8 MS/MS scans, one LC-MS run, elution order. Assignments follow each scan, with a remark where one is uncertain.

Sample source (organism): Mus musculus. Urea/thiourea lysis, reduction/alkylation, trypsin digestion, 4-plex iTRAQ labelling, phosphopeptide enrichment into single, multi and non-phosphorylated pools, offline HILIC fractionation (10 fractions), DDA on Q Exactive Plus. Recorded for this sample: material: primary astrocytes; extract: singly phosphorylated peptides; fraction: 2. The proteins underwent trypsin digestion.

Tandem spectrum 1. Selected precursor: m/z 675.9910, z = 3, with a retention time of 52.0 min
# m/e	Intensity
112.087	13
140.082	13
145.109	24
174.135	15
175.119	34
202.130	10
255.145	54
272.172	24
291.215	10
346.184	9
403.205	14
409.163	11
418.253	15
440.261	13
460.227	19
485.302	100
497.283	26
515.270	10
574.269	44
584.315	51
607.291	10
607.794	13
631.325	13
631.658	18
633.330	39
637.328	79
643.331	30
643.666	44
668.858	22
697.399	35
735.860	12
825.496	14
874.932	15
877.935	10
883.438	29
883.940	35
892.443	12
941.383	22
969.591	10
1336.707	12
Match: [iTRAQ4plex]-GGSGGNSS[Phospho]NDK[iTRAQ4plex]LSGPAPR
Estimated confidence: 70%
Alternatives: [iTRAQ4plex]-GGSGGNS[Phospho]SNDK[iTRAQ4plex]LSGPAPR (30%)
These differ only in where the modification sits.
Organism: Mus musculus | Measured neutral mass: 2024.951 Da
Fragment matches for the leading candidate:
112.087 → immonium R-17
145.109 → tag ion
174.135 → a1
175.119 → y1
202.130 → b1
255.145 → y2-17
272.172 → y2
346.184 → b3
403.205 → b4
440.261 → y4
460.227 → b5
485.302 → y8^2+
497.283 → y5
574.269 → b6
584.315 → y6
643.331 → precursor-98^3+
643.666 → precursor-98^3+ isotope
697.399 → y7
969.591 → y8

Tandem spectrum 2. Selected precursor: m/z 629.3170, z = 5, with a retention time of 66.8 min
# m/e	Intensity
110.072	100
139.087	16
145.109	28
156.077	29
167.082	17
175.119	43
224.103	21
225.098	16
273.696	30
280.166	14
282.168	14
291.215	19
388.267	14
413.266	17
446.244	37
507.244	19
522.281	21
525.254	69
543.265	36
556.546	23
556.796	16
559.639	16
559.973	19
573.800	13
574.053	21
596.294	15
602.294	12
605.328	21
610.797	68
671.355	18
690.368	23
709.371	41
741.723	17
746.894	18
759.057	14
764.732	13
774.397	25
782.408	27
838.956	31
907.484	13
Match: [iTRAQ4plex]-HSSSPLS[Phospho]PGGPTHLAK[iTRAQ4plex]PTATSSSERER
Estimated confidence: 75%
Alternatives: [iTRAQ4plex]-HSSSPLSPGGPT[Phospho]HLAK[iTRAQ4plex]PTATSSSERER (5%); [iTRAQ4plex]-HSSS[Phospho]PLSPGGPTHLAK[iTRAQ4plex]PTATSSSERER (5%)
These differ only in where the modification sits.
Organism: Mus musculus | Measured neutral mass: 3141.549 Da
Fragment matches for the leading candidate:
110.072 → immonium H
145.109 → tag ion
175.119 → y1
282.168 → b1
525.254 → b4-18
543.265 → b4
559.639 → y14^3+
559.973 → y14^3+ isotope
605.328 → y15^3+
610.797 → y11^2+
671.355 → y17^3+
690.368 → y18^3+
709.371 → y19^3+
741.723 → y20^3+
746.894 → y12^2+
782.408 → y13^2+
838.956 → y14^2+
907.484 → y15^2+

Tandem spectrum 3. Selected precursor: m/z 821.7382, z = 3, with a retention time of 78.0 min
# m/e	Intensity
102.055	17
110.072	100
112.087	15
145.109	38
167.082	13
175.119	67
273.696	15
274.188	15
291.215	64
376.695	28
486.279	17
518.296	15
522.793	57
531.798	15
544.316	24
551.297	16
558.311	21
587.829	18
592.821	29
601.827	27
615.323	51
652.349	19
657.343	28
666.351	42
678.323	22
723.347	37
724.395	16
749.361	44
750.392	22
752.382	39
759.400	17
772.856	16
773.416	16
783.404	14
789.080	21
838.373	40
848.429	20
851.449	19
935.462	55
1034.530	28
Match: [iTRAQ4plex]-S[Phospho]RK[iTRAQ4plex]GSSGNASEVSVAC[Carbamidomethyl]LTER
Estimated confidence: 30%
Alternatives: [iTRAQ4plex]-SRK[iTRAQ4plex]GSS[Phospho]GNASEVSVAC[Carbamidomethyl]LTER (25%); [iTRAQ4plex]-SRK[iTRAQ4plex]GS[Phospho]SGNASEVSVAC[Carbamidomethyl]LTER (25%); [iTRAQ4plex]-SRK[iTRAQ4plex]GSSGNAS[Phospho]EVSVAC[Carbamidomethyl]LTER (20%)
These differ only in where the modification sits.
Organism: Mus musculus | Measured neutral mass: 2462.193 Da
Fragment matches for the leading candidate:
102.055 → immonium E
112.087 → immonium R-17
145.109 → tag ion
175.119 → y1
518.296 → y4
522.793 → b8-98^2+
558.311 → b9-98^2+
601.827 → b10-98^2+
666.351 → b11-98^2+
678.323 → y5
749.361 → y6
759.400 → b13-98^2+
789.080 → precursor-98^3+
848.429 → y7
935.462 → y8
1034.530 → y9

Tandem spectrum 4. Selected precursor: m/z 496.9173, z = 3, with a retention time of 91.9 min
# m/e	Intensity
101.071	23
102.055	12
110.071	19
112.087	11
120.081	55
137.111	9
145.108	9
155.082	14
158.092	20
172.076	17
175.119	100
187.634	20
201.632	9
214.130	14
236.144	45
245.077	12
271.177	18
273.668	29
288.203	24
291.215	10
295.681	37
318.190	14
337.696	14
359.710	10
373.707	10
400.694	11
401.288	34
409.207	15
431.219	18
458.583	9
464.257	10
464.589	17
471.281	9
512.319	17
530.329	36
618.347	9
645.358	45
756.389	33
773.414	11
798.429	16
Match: [iTRAQ4plex]-RTS[Phospho]FQDELIR
Estimated confidence: 90%
Alternatives: [iTRAQ4plex]-RT[Phospho]SFQDELIR (5%)
These differ only in where the modification sits.
Error: +3.0 ppm | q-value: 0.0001 | Organism: Mus musculus | Measured neutral mass: 1487.730 Da
Fragment matches for the leading candidate:
101.071 → immonium Q
102.055 → immonium E
112.087 → immonium R-17
120.081 → immonium F
145.108 → tag ion
158.092 → y1-17
175.119 → y1
201.632 → b2^2+
236.144 → b3-98^2+
245.077 → DE internal
271.177 → y2-17
288.203 → y2
373.707 → b5-98^2+
401.288 → y3
431.219 → b6-98^2+
464.257 → precursor-98^3+
464.589 → precursor-98^3+ isotope
471.281 → b3-98
512.319 → y4-18
530.329 → y4
618.347 → b4-98
645.358 → y5
756.389 → y6-17
773.414 → y6

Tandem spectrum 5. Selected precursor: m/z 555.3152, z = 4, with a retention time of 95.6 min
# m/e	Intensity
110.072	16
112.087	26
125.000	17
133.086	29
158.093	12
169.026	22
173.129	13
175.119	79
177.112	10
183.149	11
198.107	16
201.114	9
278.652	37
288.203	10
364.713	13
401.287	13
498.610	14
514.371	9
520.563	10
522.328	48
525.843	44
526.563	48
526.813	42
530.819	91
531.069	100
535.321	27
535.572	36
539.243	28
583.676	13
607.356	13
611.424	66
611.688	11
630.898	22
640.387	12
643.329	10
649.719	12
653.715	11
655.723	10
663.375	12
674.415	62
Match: [iTRAQ4plex]-RAS[Phospho]DSLSARPSVRPLLLR
Estimated confidence: 90%
Alternatives: [iTRAQ4plex]-RASDS[Phospho]LSARPSVRPLLLR (5%)
These differ only in where the modification sits.
Error: +4.0 ppm | Organism: Mus musculus | Measured neutral mass: 2217.232 Da
Fragment matches for the leading candidate:
112.087 → immonium R-17
158.093 → y1-17
175.119 → y1
278.652 → b4-98^2+
288.203 → y2
401.287 → y3
514.371 → y4
522.328 → y14^3+
525.843 → y9^2+
530.819 → precursor-98^4+
531.069 → precursor-98^4+ isotope
539.243 → b3
611.424 → y5
630.898 → y11-17^2+
643.329 → b5-98
674.415 → y12-17^2+

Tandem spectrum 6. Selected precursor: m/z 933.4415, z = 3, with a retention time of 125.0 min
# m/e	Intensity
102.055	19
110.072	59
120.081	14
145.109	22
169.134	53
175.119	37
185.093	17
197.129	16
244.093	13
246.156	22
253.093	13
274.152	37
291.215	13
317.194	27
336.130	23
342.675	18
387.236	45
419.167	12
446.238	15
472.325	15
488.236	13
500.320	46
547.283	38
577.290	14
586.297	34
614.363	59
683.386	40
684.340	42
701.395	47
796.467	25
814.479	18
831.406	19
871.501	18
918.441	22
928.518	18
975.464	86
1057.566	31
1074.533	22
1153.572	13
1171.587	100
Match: [iTRAQ4plex]-ELLNSLGGESSGGTT[Phospho]PVGSFHTEAAR
Estimated confidence: 55%
Alternatives: [iTRAQ4plex]-ELLNSLGGESS[Phospho]GGTTPVGSFHTEAAR (20%); [iTRAQ4plex]-ELLNSLGGES[Phospho]SGGTTPVGSFHTEAAR (15%); [iTRAQ4plex]-ELLNSLGGESSGGT[Phospho]TPVGSFHTEAAR (10%)
These differ only in where the modification sits.
Organism: Mus musculus | Measured neutral mass: 2797.303 Da
Fragment matches for the leading candidate:
102.055 → immonium E
110.072 → immonium H
120.081 → immonium F
145.109 → tag ion
169.134 → PV-28 internal
175.119 → y1
197.129 → PV internal
244.093 → GGE internal
246.156 → y2
274.152 → b1
317.194 → y3
342.675 → y6^2+
387.236 → b2
446.238 → y4
472.325 → a3
488.236 → y9^2+
500.320 → b3
547.283 → y5
577.290 → y11-18^2+
586.297 → y11^2+
614.363 → b4
683.386 → b5-18
684.340 → y6
701.395 → b5
796.467 → b6-18
814.479 → b6
831.406 → y7
871.501 → b7
918.441 → y8
928.518 → b8
975.464 → y9
1057.566 → b9
1074.533 → y10
1153.572 → y11-18
1171.587 → y11

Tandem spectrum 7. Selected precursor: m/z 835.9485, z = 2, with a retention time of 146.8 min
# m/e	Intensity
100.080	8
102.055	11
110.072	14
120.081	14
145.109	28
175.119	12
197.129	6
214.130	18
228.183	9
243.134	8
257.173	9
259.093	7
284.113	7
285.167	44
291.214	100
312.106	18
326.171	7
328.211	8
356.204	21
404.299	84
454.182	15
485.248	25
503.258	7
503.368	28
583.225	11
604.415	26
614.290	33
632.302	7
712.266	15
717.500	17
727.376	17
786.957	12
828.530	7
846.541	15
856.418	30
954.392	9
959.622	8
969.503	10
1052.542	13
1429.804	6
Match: [iTRAQ4plex]-S[Phospho]AAEELELTVLK[iTRAQ4plex]
Estimated confidence: 99%
Error: +2.5 ppm | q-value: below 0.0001 | Organism: Mus musculus | Measured neutral mass: 1669.882 Da
Fragment matches:
102.055 → immonium E
145.109 → tag ion
243.134 → EL internal
259.093 → EE internal
284.113 → a1
285.167 → b2-98
291.214 → y1
312.106 → b1
356.204 → b3-98
404.299 → y2
454.182 → b3
485.248 → b4-98
503.368 → y3
583.225 → b4
604.415 → y4
614.290 → b5-98
712.266 → b5
717.500 → y5
727.376 → b6-98
786.957 → precursor-98^2+
828.530 → y6-18
846.541 → y6
856.418 → b7-98
954.392 → b7
959.622 → y7
969.503 → b8-98

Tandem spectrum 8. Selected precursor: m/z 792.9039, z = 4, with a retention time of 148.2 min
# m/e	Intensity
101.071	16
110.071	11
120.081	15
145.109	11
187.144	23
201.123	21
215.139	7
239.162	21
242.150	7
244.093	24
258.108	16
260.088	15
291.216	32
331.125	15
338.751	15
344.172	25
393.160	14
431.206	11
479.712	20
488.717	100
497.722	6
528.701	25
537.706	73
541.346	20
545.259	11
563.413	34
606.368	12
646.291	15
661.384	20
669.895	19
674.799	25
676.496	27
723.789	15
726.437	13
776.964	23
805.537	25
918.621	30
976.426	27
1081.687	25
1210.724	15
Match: [iTRAQ4plex]-ARS[Phospho]MDSSDLSDGAVTLQEYLELK[iTRAQ4plex]K[iTRAQ4plex]
Estimated confidence: 95%
Error: +2.5 ppm | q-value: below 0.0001 | Organism: Mus musculus | Measured neutral mass: 3167.586 Da
Fragment matches:
101.071 → immonium Q
145.109 → tag ion
187.144 → TL-28 internal
201.123 → LS internal
215.139 → TL internal
242.150 → LQ internal
244.093 → DGA internal
258.108 → QE internal
260.088 → SDG internal
291.216 → y1
331.125 → SDGA internal
338.751 → y3^2+
344.172 → b5-98^2+
393.160 → b5^2+
431.206 → b7-98^2+
488.717 → b8-98^2+
528.701 → b8-18^2+
537.706 → b8^2+
541.346 → y6^2+
545.259 → b9-98^2+
563.413 → y2
646.291 → b11-98^2+
669.895 → y8^2+
674.799 → b12-98^2+
676.496 → y3
723.789 → b12^2+
726.437 → y9^2+
776.964 → y10^2+
805.537 → y4
918.621 → y5
976.426 → b8-98
1081.687 → y6
1210.724 → y7